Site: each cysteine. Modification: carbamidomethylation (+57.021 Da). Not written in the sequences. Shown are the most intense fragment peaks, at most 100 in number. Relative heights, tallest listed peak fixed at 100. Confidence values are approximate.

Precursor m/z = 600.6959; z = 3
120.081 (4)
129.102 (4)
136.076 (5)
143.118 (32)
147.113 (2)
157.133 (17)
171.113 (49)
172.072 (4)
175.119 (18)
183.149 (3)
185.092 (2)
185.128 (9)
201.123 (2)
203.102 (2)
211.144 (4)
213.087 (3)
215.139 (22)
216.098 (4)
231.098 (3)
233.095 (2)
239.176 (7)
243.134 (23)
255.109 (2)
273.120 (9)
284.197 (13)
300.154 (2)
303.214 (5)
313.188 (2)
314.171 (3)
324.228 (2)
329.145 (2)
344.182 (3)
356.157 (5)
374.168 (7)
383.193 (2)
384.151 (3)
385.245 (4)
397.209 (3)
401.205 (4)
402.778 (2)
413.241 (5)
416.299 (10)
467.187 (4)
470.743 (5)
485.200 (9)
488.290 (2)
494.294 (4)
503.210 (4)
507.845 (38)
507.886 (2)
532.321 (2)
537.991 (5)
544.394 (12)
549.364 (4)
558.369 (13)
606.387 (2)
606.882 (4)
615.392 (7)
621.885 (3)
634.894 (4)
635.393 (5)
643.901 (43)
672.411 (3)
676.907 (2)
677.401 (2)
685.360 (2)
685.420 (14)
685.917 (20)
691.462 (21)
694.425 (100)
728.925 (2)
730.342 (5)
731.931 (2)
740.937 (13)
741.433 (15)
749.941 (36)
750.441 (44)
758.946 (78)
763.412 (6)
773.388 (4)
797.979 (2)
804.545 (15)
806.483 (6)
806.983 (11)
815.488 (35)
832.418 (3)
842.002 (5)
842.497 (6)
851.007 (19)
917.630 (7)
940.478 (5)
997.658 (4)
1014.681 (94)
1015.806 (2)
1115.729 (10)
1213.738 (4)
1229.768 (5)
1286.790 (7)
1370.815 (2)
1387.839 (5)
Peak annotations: y1 = 175.119; y2 = 303.214; y3 = 416.299; y4 = 544.394; y5 = 691.462; y6 = 804.545; y6++ = 402.778; y7 = 917.630; y8 = 1014.681; y8++ = 507.845; y9 = 1115.729; y9++ = 558.369; y10 = 1229.768; y10++ = 615.392; y11 = 1286.790; y11++ = 643.901; y12 = 1387.839; y12++ = 694.425; y13++ = 758.946; y14++ = 815.488; y15++ = 851.007; b2 = 171.113; b3 = 284.197; b4 = 413.241; y8-NH3 = 997.658; y9-H2O++ = 549.364; y10-H2O++ = 606.387; y10-NH3++ = 606.882; y11-H2O++ = 634.894; y11-NH3++ = 635.393; y12-NH3 = 1370.815; y12-H2O++ = 685.420; y12-NH3++ = 685.917; y13-H2O++ = 749.941; y14-H2O++ = 806.483; y15-H2O++ = 842.002; y15-NH3++ = 842.497; a2 = 143.118; a4 = 385.245; internal AI-CO = 157.133; internal GN = 172.072; internal PL-CO = 183.149; internal AI = 185.128; internal ET-CO = 203.102; internal PL = 211.144; internal ET-H2O = 213.087; internal IE-CO = 215.139; internal NT = 216.098; internal ET = 231.098; internal IE = 243.134; internal TGN-H2O = 255.109; internal TGN = 273.120; internal AIE = 314.171; internal PLL = 324.228; internal IET = 344.182; internal TGNT = 374.168; internal IETG = 401.205; imm F = 120.081; y13-H2O++ M+1 = 750.441
Candidate sequences:
1. VAIETGNTPLLFKLKR (secure, 99%)
PTMs: none; Elemental formula: C83H142N22O22; Error: -0.6 ppm; Matched intensity: 85%; Bond coverage: 15 of 15; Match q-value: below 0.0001; Observed mass: 1799.066 Da

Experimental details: The specimen is from Prevotella intermedia ATCC 25611 = DSM 20706. Proteins were cut into peptides with trypsin. What were the spectra measured on? Orbitrap Fusion Lumos.